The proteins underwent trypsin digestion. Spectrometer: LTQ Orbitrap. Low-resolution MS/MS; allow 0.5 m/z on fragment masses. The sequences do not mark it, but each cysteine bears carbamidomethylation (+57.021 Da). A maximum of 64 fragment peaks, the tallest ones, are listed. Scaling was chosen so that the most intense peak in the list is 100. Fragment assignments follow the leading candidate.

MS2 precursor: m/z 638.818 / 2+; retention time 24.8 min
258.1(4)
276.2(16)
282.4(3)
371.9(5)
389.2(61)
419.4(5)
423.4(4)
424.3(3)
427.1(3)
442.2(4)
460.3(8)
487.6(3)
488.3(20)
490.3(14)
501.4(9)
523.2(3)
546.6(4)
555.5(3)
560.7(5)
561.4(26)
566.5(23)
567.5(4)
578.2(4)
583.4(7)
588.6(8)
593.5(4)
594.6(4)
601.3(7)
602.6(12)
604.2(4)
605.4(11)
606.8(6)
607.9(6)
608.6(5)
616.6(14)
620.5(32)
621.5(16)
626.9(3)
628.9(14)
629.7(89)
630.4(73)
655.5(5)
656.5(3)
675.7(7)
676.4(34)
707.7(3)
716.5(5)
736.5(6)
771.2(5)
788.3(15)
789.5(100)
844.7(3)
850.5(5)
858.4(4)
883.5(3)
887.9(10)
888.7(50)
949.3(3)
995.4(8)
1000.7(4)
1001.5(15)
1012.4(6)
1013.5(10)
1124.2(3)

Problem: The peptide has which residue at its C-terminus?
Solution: K, that is, lysine.

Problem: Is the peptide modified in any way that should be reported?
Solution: Yes. What should be reported: a heavy SILAC label on K11.

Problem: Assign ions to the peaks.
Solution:
ion	m/z
y3	419.4
y4	490.3
y5	561.4
y6	676.4
y7	789.5
y8	888.7
y9	1001.5
y9++	501.4
b2	276.2
b3	389.2
b4	488.3
b5	601.3
b6	716.5
b8	858.4
b2-H2O	258.1
b5-H2O	583.4
a4	460.3
precursor-H2O++	629.7

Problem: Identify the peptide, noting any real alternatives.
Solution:
1. CDLVLDAAHEK(+6.02), 99%

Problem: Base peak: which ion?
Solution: m/z 789.5 is labelled y7, which refers to the last 7 residues (LDAAHEK), charge 1+.

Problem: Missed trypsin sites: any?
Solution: No missed sites.

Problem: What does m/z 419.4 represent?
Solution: What appears at m/z 419.4 is y3, namely the last 3 residues (HEK), charge 1+.